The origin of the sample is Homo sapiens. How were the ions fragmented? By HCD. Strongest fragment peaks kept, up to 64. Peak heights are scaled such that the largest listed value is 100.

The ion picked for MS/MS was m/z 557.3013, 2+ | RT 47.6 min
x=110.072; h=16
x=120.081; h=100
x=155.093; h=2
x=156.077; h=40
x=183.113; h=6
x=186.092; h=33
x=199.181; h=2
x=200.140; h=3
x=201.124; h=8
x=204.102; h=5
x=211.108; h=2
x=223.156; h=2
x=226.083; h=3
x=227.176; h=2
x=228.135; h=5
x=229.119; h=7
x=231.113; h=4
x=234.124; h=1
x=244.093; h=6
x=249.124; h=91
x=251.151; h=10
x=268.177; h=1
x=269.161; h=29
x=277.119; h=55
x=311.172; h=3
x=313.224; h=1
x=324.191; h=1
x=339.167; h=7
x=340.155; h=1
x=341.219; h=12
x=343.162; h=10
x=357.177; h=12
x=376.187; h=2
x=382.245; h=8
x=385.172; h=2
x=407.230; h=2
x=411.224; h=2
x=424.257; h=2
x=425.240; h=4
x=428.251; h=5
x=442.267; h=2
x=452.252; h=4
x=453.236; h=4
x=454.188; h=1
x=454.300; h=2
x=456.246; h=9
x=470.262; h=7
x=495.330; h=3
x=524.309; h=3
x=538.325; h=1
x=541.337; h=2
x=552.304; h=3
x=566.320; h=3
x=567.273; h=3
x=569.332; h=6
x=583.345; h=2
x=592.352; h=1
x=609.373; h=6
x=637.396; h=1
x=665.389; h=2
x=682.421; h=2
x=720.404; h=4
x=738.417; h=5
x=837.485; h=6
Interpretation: FEVENLILH (prob. 99%)
Explained intensity: 80%
Bonds covered: 7 of 8
Source protein: Urokinase-type plasminogen activator (PLAU, P00749)
Residues: 254-262
Organism: Homo sapiens
Measured neutral mass: 1112.588 Da
Stretches of unproven order: F1-E2
Explained peaks: 110.07 (Imm-H), 120.08 (Imm-F), 156.08 (y1), 199.18 (LI-CO internal), 200.14 (NL-CO internal), 201.12 (EV-CO internal), 211.11 (EV-H2O internal), 226.08 (EN-H2O internal), 227.18 (LI internal), 228.14 (NL internal), 229.12 (EV internal), 244.09 (EN internal), 249.12 (a2), 251.15 (y2-H2O), 269.16 (y2), 277.12 (b2), 339.17 (ENL-H2O internal), 341.22 (NLI internal), 343.16 (VEN internal), 357.18 (ENL internal), 376.19 (b3), 382.25 (y3), 454.30 (NLIL internal), 456.25 (VENL internal), 470.26 (ENLI internal), 495.33 (y4), 592.35 (y5-NH3), 609.37 (y5), 720.40 (y6-H2O), 738.42 (y6), 837.49 (y7)